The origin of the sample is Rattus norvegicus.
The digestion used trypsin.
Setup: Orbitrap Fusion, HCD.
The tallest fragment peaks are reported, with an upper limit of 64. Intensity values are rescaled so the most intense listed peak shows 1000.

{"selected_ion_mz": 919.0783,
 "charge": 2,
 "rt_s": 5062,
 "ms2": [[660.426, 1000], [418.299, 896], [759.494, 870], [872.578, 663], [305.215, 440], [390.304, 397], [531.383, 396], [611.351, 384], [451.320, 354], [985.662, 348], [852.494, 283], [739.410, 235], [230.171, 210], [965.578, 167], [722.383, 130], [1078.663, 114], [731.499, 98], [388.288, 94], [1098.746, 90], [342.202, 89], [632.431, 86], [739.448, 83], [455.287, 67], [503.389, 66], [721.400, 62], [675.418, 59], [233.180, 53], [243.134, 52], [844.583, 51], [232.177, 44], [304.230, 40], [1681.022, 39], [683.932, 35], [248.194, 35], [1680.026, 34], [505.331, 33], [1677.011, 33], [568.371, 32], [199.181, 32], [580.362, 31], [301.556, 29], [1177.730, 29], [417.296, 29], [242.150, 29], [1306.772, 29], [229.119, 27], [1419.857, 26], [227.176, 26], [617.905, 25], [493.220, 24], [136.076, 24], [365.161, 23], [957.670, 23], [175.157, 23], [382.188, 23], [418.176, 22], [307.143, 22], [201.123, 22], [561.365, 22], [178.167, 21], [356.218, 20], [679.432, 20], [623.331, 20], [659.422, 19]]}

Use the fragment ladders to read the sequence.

Precursor m/z 919.0783 at 2+ works out to 1836.142 Da neutral mass.

y ions in order from the C-terminus, measured from water plus a proton (19.018):
y1 451.320: +432.302 = K(+304.21)
y2 611.351: +160.031 = C(+57.02)
y3 739.410: +128.059 = Q
y4 852.494: +113.084 = L/I
y5 965.578: +113.084 = L/I
y6 1078.663: +113.085 = L/I
y7 1177.730: +99.067 = V
y8 1306.772: +129.042 = E
y9 1419.857: +113.085 = L/I
Gap from the last y ion to MH+: 417.29 = L/I with the terminal +304.21

b-ion ladder, read starting at the N-terminus, from a single proton (1.007):
b1 418.299: +417.292 = L/I with the terminal +304.21
b2 531.383: +113.084 = L/I
b3 660.426: +129.043 = E
b4 759.494: +99.068 = V
b5 872.578: +113.084 = L/I
b6 985.662: +113.084 = L/I
b7 1098.746: +113.084 = L/I
Gap between the last b ion and the whole peptide (MH+, less water): 720.39 = a stretch of undetermined residues

The matched sequence, [TMTpro]-LLEVIILQC[Carbamidomethyl]K[TMTpro], has a theoretical mass of 1836.140 Da. The ladders do not distinguish L from I.

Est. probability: 99%
Labelled peaks: 199.181 is int. II-CO, 201.123 is int. EV-CO, 227.176 is int. II, 229.119 is int. EV, 242.150 is int. LQ, 243.134 is int. LE, 305.215 is whole tag, 342.202 is int. LEV, 390.304 is a1, 418.299 is b1, 451.320 is y1, 455.287 is int. LEVI, 503.389 is a2, 531.383 is b2, 611.351 is y2, 632.431 is a3, 660.426 is b3, 721.400 is y3-H2O, 722.383 is y3-NH3, 731.499 is a4, 739.410 is y3, 759.494 is b4, 844.583 is a5, 852.494 is y4, 872.578 is b5, 957.670 is a6, 965.578 is y5, 985.662 is b6, 1078.663 is y6, 1098.746 is b7, 1177.730 is y7, 1306.772 is y8, 1419.857 is y9